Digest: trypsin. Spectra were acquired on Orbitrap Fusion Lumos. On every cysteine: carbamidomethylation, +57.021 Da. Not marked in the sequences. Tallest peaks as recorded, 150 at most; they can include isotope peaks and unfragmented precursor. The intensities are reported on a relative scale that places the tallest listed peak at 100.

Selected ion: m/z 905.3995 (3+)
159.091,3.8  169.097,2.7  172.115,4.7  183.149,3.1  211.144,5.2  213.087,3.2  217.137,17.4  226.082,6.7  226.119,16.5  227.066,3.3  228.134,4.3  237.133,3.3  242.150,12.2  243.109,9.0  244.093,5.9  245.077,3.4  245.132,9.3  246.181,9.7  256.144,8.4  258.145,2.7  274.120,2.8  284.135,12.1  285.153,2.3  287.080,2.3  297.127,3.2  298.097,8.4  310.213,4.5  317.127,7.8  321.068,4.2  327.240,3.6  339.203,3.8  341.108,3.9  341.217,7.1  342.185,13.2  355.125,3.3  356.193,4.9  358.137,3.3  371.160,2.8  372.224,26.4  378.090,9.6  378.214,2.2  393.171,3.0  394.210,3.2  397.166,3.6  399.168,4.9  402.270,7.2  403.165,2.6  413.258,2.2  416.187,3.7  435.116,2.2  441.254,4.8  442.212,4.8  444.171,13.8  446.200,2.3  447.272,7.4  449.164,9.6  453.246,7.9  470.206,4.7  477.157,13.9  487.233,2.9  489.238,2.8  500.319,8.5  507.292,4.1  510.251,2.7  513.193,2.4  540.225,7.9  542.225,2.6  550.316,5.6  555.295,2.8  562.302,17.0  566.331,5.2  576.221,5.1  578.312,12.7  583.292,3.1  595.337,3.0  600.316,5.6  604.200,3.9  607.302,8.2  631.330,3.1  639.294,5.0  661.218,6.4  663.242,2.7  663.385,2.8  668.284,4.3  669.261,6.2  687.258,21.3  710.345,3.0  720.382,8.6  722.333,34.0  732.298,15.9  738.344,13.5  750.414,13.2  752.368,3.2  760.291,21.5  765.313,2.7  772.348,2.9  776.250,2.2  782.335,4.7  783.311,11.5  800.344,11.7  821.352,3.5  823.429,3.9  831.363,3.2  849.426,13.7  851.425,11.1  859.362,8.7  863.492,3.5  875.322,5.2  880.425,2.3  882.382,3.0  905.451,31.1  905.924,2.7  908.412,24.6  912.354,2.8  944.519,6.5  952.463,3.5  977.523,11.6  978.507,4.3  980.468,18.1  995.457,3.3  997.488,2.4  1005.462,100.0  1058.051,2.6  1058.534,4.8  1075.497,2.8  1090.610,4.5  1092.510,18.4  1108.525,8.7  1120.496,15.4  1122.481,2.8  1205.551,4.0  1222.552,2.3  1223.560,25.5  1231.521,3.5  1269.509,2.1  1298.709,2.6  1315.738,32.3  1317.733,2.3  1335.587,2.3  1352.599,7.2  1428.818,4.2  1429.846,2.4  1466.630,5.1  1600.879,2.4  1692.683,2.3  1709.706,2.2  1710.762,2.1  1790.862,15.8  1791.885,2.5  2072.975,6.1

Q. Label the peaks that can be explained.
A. 1005.462 -> y8, 722.333 -> y6, 1223.560 -> b10, 908.412 -> y7, 760.291 -> PWCCGV internal, 980.468 -> b8, 562.302 -> y5, 1120.496 -> y9, 477.157 -> CCGV internal, 444.171 -> PWC internal, 738.344 -> b6, 342.185 -> b3, 578.312 -> b5, 851.425 -> b7, 246.181 -> y2, 378.090 -> CCG internal, 1108.525 -> b9, 720.382 -> PLVHCL internal, 607.302 -> PLVHC internal, 540.225 -> HCLE internal, 317.127 -> CGV internal, 447.272 -> PLVH internal, 402.270 -> y4, 1352.599 -> b11, 661.218 -> PWCCG internal, 550.316 -> a5, 1466.630 -> b12, 399.168 -> DPW internal, 441.254 -> b4, 310.213 -> PLV internal, 668.284 -> b11-NH3^2, 1205.551 -> b10-H2O, 604.200 -> PWCC internal, 823.429 -> a7, 159.091 -> Imm-W, 397.166 -> VHC internal, 327.240 -> y3-H2O, 1231.521 -> y10-NH3, 358.137 -> NQD internal, 710.345 -> a6, 510.251 -> LVHC internal, 403.165 -> CLE internal, 446.200 -> y7-NH3^2, 1692.683 -> b14-NH3, 413.258 -> a4

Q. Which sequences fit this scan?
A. MPLVHCLEQDENQDPWCCGVVK, 99%